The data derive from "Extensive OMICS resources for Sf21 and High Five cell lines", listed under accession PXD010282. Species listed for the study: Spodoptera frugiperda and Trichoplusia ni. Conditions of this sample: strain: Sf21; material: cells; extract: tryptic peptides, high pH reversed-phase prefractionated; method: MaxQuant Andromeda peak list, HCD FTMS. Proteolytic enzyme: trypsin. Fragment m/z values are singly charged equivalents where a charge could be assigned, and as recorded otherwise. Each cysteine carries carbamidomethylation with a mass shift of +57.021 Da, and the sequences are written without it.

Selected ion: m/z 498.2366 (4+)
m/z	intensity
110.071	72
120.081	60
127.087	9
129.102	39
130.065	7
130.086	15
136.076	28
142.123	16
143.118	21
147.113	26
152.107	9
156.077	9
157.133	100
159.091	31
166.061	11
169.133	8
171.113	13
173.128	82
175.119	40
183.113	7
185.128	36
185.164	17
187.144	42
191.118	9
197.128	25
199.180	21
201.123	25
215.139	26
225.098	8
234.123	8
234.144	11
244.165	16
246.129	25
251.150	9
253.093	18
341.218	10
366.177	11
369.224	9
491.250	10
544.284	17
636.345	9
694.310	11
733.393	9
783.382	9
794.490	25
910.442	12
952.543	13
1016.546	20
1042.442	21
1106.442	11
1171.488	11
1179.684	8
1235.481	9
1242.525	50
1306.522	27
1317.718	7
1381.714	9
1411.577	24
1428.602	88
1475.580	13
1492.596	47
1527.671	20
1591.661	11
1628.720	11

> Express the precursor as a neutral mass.
Take the m/z, subtract 1.00728, multiply what remains by 4, and you get 1988.917 Da.

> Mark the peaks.
immonium H = 110.071 | a2 = 157.133 | immonium W = 159.091 | y1 = 175.119 | b2 = 185.128 | y3++ = 246.129 | y3 = 491.250 | y8-CH4SO = 1042.442 | y8 = 1106.442 | y9-CH4SO = 1171.488 | y9 = 1235.481 | y10-CH4SO = 1242.525 | y10 = 1306.522 | y11-CH4SO = 1428.602 | y11-NH3 = 1475.580 | y11 = 1492.596 | y12-CH4SO = 1527.671 | y12 = 1591.661 | y13-CH4SO = 1628.720

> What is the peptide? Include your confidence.
ALLTVWAEHM[Oxidation]SEDCRR [0.99]